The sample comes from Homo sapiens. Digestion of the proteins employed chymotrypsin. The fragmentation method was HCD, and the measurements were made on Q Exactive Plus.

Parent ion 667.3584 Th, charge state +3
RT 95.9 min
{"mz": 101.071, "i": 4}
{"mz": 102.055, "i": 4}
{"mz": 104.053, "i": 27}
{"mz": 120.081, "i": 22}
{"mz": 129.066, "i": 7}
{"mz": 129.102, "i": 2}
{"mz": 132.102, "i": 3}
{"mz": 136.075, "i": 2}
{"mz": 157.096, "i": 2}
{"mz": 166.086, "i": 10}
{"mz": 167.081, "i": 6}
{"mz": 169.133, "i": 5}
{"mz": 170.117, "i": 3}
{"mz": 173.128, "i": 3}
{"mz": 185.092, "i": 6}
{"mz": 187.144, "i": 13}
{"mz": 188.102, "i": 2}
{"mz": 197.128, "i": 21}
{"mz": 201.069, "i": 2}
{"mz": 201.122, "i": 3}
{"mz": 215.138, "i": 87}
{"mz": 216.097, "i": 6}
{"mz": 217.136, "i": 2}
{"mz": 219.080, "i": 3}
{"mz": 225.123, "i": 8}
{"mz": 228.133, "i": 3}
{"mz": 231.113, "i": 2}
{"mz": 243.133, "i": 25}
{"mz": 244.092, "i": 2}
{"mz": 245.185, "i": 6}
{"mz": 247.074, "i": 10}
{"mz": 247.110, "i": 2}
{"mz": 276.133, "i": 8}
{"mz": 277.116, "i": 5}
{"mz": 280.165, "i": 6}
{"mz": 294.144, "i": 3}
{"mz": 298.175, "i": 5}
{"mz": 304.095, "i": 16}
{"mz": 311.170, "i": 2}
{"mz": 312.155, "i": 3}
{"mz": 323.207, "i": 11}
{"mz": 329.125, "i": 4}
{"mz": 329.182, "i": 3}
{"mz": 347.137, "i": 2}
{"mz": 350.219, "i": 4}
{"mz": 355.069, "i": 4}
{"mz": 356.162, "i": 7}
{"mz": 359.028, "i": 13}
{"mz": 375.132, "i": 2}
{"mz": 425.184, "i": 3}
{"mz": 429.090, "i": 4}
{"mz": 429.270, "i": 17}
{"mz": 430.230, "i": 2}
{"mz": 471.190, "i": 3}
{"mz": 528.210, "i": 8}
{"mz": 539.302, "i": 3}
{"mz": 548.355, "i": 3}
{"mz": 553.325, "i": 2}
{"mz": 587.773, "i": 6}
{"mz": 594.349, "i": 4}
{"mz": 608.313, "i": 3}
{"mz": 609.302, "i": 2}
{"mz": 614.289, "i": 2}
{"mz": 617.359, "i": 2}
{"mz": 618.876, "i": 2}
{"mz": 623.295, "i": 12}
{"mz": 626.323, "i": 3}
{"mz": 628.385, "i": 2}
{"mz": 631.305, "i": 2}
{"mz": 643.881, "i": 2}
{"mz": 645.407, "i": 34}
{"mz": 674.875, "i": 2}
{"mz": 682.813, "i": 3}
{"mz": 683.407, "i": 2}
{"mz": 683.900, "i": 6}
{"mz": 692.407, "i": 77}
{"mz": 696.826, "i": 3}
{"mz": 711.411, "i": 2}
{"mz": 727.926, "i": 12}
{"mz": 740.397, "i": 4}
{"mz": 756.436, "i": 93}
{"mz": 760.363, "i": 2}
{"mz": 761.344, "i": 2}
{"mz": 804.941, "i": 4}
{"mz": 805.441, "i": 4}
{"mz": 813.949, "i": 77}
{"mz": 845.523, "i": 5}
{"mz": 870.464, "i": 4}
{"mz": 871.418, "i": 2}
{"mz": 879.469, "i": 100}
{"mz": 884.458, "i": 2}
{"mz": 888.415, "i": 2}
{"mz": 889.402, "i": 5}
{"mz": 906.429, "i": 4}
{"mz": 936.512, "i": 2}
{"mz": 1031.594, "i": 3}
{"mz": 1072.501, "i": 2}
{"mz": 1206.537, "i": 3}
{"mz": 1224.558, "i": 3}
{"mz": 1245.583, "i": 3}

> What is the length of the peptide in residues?
Residue count: 18.

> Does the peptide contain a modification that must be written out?
None to report.

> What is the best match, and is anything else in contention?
{"EIMDGAPVRGESIPIRLF": "confident, 99%"}

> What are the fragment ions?
101.07  internal GA-CO
102.06  a1
104.05  M immonium
120.08  F immonium
129.07  internal GA
166.09  y1
169.13  internal PV-CO
173.13  internal SI-CO
197.13  internal PV
201.12  internal SI
215.14  a2
219.08  internal MD-CO
225.12  b2-H2O
243.13  b2
244.09  internal DGA
247.07  internal MD
280.17  internal SIP-H2O
298.18  internal SIP
304.10  internal MDG
323.21  y5^2+
356.16  b3-H2O
375.13  internal MDGA
471.19  b4-H2O
528.21  b5-H2O
548.36  y4
594.35  y10^2+
626.32  internal PVRGES
628.39  y5-NH3
643.88  y11^2+
645.41  y5
683.41  y12-H2O^2+
683.90  y12-NH3^2+
692.41  y12^2+
727.93  y13^2+
756.44  y14^2+
804.94  y15-H2O^2+
805.44  y15-NH3^2+
813.95  y15^2+
845.52  y7
870.46  y16-H2O^2+
879.47  y16^2+
1031.59  y9
1224.56  b12-H2O

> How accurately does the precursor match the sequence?
The calculated m/z equals 667.3593; accordingly, the error equals -1.4 ppm.

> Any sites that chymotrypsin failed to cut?
The sequence shows 1: after L17.